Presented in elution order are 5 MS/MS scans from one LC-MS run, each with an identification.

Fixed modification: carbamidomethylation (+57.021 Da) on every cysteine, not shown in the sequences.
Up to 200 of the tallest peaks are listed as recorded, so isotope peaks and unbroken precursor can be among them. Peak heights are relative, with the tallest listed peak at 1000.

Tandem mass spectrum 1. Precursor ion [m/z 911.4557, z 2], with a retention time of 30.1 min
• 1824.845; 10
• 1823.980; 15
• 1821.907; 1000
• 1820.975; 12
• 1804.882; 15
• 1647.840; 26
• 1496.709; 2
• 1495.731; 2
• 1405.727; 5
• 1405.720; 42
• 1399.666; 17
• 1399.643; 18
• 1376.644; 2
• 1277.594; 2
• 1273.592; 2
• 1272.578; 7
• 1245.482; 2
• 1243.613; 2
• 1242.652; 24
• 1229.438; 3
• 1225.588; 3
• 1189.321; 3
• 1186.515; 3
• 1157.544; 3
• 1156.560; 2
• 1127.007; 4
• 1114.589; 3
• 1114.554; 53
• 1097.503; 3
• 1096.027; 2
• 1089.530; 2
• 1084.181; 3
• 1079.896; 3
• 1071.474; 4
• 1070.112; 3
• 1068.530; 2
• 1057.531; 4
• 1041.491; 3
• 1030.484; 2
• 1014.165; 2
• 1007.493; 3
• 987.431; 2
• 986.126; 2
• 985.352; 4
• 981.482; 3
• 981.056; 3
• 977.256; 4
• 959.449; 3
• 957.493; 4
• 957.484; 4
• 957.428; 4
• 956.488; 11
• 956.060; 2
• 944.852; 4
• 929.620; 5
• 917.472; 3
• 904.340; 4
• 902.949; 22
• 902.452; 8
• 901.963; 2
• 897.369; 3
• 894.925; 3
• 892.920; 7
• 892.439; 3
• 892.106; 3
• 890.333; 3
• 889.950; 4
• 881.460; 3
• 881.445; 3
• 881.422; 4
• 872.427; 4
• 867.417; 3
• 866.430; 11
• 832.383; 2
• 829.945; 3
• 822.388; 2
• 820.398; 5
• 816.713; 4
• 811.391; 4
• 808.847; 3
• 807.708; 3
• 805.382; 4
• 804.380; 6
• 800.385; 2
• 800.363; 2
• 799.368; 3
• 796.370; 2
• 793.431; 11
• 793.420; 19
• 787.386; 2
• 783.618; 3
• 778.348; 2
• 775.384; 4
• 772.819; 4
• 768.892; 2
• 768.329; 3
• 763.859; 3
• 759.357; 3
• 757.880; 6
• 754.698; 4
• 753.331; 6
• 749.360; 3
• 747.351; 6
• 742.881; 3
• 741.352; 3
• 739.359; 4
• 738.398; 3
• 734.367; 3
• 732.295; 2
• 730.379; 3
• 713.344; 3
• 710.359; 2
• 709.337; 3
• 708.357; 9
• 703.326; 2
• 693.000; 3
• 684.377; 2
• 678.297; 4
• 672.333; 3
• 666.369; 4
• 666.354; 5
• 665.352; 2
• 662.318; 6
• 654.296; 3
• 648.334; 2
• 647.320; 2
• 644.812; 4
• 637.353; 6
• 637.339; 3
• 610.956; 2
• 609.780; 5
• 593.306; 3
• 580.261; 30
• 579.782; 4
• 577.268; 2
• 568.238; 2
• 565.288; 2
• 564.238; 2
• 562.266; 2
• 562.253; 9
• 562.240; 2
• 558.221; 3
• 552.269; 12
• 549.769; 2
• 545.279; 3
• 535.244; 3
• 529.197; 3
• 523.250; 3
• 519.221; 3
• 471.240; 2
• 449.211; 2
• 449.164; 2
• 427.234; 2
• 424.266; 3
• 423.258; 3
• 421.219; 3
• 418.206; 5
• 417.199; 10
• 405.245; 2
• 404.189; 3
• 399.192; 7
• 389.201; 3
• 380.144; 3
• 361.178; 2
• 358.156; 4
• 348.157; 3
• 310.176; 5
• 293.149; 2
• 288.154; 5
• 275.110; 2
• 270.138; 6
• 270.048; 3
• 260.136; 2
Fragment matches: 288.154 (b3), 293.149 (y2-NH3), 310.176 (y2), 389.201 (a4), 399.192 (b4-H2O), 417.199 (b4), 418.206 (b4 iso1), 423.258 (y3), 535.244 (b10-NH3++), 552.269 (a5), 562.253 (b5-H2O), 580.261 (b5), 648.334 (y5-NH3), 665.352 (y5), 708.357 (b6), 759.357 (y13-NH3++), 793.420 (y7), 866.430 (b8), 902.452 (prec-H2O++), 902.949 (prec-NH3++), 956.488 (y8), 957.484 (y8 iso1), 957.493 (y8 iso1), 1057.531 (y9), 1114.554 (y10), 1157.544 (b11), 1242.652 (y11), 1399.643 (b13), 1405.720 (y12), 1495.731 (b14-NH3), 1647.840 (y14), 1821.907 (prec)
Possible peptides:
  SSIEYKGTYGANQLYK (good)

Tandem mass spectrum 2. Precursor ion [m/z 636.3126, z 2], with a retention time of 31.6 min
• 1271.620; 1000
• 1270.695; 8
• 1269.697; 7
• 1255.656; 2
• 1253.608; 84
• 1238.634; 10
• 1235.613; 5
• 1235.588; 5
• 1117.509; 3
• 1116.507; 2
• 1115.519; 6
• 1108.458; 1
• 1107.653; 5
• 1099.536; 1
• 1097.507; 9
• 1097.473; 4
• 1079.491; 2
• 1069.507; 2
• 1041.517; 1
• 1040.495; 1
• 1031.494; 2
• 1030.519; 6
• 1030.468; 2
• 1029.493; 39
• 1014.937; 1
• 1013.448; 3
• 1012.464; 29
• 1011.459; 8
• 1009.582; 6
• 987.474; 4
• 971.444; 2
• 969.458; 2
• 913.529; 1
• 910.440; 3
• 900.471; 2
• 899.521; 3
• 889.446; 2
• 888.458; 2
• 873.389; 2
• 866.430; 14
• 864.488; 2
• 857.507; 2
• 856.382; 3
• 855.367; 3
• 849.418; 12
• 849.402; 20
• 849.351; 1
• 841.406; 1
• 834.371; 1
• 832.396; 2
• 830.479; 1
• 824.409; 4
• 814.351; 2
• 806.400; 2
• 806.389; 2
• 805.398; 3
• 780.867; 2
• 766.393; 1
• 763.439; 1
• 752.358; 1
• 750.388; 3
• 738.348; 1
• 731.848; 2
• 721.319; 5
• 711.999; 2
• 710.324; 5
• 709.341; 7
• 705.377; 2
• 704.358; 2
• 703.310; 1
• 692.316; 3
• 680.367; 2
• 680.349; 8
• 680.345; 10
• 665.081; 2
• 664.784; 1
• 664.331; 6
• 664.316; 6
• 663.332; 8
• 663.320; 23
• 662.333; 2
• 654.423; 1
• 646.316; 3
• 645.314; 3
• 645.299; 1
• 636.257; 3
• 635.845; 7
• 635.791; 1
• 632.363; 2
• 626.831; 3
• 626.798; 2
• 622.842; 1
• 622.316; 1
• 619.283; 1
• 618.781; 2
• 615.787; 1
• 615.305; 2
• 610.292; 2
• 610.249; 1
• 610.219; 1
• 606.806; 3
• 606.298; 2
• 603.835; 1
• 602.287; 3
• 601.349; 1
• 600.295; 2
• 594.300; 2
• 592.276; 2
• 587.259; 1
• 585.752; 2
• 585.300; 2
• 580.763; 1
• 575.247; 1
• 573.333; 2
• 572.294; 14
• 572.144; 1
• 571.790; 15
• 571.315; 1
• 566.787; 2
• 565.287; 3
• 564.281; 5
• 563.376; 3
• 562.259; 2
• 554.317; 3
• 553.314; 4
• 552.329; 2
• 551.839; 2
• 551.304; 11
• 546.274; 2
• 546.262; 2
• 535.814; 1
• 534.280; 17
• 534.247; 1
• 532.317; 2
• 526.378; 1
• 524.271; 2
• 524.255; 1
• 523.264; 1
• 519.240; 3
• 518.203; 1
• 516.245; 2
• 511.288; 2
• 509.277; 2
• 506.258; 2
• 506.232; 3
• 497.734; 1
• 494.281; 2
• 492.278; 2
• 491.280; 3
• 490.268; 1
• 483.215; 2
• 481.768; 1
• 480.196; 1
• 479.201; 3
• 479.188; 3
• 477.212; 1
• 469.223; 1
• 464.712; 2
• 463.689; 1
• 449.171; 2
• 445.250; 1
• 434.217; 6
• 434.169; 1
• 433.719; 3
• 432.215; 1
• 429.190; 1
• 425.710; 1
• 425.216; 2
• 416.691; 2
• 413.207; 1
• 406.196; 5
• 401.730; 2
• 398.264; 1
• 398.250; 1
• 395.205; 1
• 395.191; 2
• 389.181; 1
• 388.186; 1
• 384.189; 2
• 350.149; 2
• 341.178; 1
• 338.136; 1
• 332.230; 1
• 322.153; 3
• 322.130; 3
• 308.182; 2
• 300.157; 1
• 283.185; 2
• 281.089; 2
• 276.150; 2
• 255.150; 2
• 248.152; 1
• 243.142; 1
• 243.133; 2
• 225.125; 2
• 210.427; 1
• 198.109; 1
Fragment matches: 225.125 (b2-H2O), 243.133 (b2), 388.186 (b3-H2O), 406.196 (b3), 433.719 (y6++), 494.281 (y3), 534.280 (y4-NH3), 551.304 (y4), 564.281 (a4), 565.287 (a4 iso1), 571.790 (y8++), 572.294 (y8++ iso1), 592.276 (b4), 662.333 (y5-H2O), 663.320 (y5-NH3), 680.349 (y5), 703.310 (b5-H2O), 721.319 (b5), 849.402 (y6-NH3), 866.430 (y6), 1012.464 (y7-NH3), 1029.493 (y7), 1069.507 (a8), 1079.491 (b8-H2O), 1097.507 (b8), 1271.620 (prec)
Possible peptides:
  ELYWEGYRR (good)

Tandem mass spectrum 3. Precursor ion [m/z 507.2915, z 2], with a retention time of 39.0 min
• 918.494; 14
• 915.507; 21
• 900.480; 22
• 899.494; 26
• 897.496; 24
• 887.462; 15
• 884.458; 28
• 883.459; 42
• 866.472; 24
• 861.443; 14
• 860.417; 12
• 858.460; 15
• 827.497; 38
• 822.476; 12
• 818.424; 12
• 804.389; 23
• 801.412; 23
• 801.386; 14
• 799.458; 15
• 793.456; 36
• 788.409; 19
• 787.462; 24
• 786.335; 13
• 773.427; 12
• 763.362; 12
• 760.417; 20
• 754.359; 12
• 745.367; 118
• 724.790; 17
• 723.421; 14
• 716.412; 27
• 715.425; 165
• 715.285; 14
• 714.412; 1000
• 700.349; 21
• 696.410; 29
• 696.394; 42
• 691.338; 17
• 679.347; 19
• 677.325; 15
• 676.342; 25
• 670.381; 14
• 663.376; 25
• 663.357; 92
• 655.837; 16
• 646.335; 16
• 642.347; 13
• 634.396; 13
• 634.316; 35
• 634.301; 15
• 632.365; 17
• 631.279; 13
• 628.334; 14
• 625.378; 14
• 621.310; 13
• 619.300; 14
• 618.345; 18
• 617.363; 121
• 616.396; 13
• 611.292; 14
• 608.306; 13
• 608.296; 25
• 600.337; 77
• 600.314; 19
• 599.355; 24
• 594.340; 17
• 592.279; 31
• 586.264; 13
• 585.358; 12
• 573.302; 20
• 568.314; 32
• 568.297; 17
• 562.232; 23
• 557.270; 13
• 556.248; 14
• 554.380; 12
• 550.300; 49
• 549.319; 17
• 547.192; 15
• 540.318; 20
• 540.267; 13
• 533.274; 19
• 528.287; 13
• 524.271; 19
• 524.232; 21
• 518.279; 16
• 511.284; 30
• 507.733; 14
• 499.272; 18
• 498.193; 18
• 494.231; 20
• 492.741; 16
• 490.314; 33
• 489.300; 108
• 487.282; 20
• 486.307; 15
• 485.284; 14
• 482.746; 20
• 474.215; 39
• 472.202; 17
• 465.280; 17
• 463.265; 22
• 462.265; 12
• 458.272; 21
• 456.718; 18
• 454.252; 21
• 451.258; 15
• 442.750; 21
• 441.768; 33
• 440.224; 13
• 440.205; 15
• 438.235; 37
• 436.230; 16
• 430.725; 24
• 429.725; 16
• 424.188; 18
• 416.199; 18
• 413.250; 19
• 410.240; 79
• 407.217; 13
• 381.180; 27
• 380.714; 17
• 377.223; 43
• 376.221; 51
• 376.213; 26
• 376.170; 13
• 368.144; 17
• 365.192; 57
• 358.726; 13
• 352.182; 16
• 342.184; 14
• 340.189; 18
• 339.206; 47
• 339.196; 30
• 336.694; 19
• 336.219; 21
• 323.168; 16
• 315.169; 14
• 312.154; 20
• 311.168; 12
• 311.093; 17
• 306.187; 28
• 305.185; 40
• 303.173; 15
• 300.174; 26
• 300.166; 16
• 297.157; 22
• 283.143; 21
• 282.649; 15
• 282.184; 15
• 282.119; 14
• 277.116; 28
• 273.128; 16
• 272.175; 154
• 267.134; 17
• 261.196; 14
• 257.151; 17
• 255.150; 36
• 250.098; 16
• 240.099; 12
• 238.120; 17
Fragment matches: 272.175 (a2), 300.174 (b2), 305.185 (y3), 339.206 (int. LPQ), 376.221 (y4), 410.240 (int. PQLA), 489.300 (y5), 568.314 (int. PQLATG), 599.355 (y6-H2O), 600.337 (y6-NH3), 617.363 (y6), 696.410 (y7-H2O), 714.412 (y7), 827.497 (y8)
Possible peptides:
  WLPQLATGK (firm)

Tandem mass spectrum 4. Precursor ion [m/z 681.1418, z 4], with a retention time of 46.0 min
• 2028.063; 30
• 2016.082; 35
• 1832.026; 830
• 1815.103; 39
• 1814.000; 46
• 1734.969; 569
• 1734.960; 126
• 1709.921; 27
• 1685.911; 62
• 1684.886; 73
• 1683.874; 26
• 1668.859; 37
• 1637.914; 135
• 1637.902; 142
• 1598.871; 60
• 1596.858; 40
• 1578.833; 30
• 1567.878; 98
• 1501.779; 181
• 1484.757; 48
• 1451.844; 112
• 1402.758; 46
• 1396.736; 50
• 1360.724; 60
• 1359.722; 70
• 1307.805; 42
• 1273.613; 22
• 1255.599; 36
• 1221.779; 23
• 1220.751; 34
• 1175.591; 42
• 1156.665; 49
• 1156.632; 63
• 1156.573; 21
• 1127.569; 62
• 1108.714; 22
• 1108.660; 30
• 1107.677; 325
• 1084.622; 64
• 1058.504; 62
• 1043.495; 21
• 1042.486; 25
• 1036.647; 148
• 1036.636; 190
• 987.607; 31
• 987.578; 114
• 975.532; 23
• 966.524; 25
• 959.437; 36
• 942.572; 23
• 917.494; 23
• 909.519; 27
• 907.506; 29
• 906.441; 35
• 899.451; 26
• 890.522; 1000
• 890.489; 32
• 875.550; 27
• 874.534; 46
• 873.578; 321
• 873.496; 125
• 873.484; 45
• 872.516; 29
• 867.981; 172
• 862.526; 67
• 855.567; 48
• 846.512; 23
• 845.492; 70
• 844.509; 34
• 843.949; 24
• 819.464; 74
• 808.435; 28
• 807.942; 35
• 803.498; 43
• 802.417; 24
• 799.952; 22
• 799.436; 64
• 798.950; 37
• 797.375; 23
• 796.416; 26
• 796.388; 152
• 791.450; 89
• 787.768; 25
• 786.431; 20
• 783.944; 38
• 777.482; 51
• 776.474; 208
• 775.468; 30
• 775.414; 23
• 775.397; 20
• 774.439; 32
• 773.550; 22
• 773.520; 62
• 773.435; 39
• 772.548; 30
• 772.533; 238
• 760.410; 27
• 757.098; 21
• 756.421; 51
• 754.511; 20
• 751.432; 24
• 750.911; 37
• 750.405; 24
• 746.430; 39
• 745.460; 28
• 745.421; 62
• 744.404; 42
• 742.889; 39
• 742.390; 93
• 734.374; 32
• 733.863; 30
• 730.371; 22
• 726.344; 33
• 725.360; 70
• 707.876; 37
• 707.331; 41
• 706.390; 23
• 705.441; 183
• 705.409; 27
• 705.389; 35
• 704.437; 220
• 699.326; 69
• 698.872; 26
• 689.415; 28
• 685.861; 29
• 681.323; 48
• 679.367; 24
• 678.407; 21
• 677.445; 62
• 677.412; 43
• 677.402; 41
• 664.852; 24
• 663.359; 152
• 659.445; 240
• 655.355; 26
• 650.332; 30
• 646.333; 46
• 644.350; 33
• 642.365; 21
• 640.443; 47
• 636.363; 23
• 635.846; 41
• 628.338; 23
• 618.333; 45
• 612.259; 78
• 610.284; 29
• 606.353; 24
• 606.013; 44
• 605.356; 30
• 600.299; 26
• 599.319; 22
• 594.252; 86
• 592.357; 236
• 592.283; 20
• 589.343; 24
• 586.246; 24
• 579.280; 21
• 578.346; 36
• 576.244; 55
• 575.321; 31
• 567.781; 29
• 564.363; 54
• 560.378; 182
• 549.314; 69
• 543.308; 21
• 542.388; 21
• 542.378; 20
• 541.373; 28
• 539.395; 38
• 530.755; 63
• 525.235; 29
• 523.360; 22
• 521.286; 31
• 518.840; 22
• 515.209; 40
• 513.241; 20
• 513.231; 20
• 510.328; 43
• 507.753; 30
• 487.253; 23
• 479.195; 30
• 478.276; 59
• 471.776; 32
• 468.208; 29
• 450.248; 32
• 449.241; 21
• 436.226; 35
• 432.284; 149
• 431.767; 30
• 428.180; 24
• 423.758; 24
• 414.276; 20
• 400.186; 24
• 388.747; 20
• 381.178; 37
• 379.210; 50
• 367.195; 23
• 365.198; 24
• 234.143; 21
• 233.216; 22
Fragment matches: 234.143 (y2), 379.210 (int. QHI), 381.178 (int. PPAD), 388.747 (b7++), 414.276 (y4-H2O), 428.180 (int. PADGS), 432.284 (y4), 449.241 (int. IAYT), 450.248 (int. QHIA), 478.276 (int. VQHI), 515.209 (int. PADGSS), 525.235 (int. PPADGS), 560.378 (y5), 564.363 (a5), 575.321 (b5-NH3), 578.346 (b11++), 592.357 (b5), 635.846 (b12++), 655.355 (b13-H2O++), 659.445 (y6), 689.415 (y13-NH3++), 698.872 (b14-H2O++), 707.876 (b14++), 742.390 (b15-H2O++), 742.889 (b15-H2O++ iso1), 754.511 (y7-H2O), 756.421 (y22+++), 772.533 (y7), 775.414 (y15-NH3++), 776.474 (b7), 777.482 (b7 iso1), 783.944 (y15++), 799.436 (b16-NH3++), 807.942 (b16++), 819.464 (y16++), 855.567 (y8-H2O), 862.526 (a8), 867.981 (y17++), 872.516 (b8-H2O), 873.496 (b8-NH3), 873.578 (y8), 890.522 (b8), 907.506 (y18-H2O++), 987.578 (b9), 1036.636 (y9), 1084.622 (b10), 1107.677 (y10), 1220.751 (y11), 1307.805 (y12), 1396.736 (b14-H2O), 1451.844 (y14), 1484.757 (b15-NH3), 1501.779 (b15), 1596.858 (b16-H2O), 1637.914 (y16), 1668.859 (b17-NH3), 1685.911 (b17), 1734.960 (y17), 1814.000 (y18-H2O), 1832.026 (y18)
Possible peptides:
  VKVQHIANPPADGSSIAYTLVKVVSK (firm)

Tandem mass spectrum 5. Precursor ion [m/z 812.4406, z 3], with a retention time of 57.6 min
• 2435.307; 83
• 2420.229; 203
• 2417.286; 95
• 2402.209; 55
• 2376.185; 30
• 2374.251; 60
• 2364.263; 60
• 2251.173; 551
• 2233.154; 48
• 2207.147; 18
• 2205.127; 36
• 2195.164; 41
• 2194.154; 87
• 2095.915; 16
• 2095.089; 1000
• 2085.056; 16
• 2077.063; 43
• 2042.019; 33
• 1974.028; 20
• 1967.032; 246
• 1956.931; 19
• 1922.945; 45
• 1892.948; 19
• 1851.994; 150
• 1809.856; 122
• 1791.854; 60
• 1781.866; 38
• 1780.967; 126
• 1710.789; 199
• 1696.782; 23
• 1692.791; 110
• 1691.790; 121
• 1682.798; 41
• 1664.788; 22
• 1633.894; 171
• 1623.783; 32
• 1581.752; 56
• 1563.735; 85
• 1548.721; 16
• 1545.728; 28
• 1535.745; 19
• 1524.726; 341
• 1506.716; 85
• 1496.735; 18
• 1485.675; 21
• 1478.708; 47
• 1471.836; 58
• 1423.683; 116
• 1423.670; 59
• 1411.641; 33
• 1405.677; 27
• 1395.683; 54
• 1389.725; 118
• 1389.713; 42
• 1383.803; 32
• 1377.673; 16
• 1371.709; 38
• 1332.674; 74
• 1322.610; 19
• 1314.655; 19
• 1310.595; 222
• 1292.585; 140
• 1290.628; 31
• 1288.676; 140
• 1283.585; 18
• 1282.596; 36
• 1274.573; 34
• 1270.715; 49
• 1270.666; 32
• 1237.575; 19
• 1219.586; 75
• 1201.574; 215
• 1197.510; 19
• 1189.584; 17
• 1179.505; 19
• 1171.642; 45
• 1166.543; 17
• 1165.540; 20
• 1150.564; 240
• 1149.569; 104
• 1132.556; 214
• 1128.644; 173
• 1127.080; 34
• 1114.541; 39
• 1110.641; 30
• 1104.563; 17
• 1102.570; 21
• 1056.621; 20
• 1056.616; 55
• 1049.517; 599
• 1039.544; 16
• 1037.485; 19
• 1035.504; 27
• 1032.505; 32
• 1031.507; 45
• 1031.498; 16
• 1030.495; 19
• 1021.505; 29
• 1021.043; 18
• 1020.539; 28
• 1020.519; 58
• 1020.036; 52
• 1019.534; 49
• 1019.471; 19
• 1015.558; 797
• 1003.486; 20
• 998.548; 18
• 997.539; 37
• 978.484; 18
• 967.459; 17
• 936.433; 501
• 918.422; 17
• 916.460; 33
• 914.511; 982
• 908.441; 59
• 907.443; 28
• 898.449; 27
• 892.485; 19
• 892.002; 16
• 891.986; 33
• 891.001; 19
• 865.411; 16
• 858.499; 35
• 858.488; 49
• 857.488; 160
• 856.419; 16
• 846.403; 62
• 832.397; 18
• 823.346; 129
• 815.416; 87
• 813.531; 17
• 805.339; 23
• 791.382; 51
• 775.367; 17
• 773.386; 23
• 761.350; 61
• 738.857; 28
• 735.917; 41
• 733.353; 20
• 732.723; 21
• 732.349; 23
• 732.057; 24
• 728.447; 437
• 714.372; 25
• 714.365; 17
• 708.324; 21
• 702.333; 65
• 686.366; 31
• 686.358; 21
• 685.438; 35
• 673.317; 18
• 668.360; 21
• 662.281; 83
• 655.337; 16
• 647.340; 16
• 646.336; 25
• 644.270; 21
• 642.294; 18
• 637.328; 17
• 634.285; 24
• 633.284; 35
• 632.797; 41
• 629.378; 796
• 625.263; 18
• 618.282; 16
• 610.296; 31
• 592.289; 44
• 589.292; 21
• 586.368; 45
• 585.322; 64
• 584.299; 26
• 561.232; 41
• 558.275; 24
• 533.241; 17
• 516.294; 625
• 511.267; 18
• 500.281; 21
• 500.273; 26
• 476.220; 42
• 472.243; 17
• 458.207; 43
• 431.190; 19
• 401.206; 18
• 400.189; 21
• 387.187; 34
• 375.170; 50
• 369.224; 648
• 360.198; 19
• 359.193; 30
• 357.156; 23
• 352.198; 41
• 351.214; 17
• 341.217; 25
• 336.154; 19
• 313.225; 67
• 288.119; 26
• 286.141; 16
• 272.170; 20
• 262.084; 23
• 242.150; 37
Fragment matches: 242.150 (b3), 313.225 (a4), 341.217 (b4), 584.299 (b7), 586.368 (y5), 637.328 (b8-H2O), 655.337 (b8), 685.438 (y6), 732.057 (y20+++), 735.917 (y13++), 916.460 (b18-H2O++), 1019.534 (y18++), 1020.036 (y18++ iso1), 1020.539 (y18++ iso2), 1021.043 (y18++ iso3), 1039.544 (y19-NH3++), 1056.616 (y9), 1171.642 (y10), 1270.715 (y11), 1383.803 (y12), 1633.894 (y14), 1780.967 (y15), 1851.994 (y16), 1967.032 (y17), 2077.063 (y19-H2O), 2095.089 (y19), 2194.154 (y20), 2195.164 (y20 iso1), 2233.154 (y21-H2O), 2251.173 (y21), 2364.263 (y22), 2435.307 (prec)
Possible peptides:
  ALGVGADAFYSLVDNEKVIIQGR (firm)

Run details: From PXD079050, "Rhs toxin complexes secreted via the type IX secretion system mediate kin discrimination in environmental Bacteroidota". Species: Chryseobacterium nematophagum. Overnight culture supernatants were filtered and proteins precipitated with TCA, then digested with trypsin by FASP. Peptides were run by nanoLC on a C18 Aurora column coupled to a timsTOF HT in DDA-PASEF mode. Sample conditions: material: culture supernatant (secreted proteins); genotype: wild type; time: overnight culture; extract: TCA precipitation. Cleavage enzyme: trypsin. Spectra were acquired on timsTOF HT.